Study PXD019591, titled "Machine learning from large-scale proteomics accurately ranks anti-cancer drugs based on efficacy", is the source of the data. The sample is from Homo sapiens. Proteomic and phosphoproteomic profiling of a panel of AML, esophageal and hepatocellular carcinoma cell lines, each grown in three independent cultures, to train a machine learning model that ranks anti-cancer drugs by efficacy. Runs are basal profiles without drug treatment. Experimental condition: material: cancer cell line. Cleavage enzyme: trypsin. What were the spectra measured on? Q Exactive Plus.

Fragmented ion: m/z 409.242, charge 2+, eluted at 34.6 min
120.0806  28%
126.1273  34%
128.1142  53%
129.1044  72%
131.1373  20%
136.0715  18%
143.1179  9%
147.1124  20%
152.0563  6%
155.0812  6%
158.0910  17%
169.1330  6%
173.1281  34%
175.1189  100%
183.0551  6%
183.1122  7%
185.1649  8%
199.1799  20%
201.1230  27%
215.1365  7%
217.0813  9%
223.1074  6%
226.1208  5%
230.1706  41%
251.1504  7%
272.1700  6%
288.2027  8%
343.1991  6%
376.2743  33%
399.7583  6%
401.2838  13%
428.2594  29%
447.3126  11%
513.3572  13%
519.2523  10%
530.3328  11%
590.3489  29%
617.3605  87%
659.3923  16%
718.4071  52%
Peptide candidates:
1. VTSELLR	99%
Modified residues: none | Formula: C35H64N10O12 | Observed mass: 816.469 Da | Residues the ladder does not order: none
Peak assignments: 158.09 y(1)-NH3, 173.13 a(2), 175.12 y(1), 183.11 b(2)-H2O, 201.12 b(2), 288.20 y(2), 401.28 y(3), 530.33 y(4), 617.36 y(5), 718.41 y(6)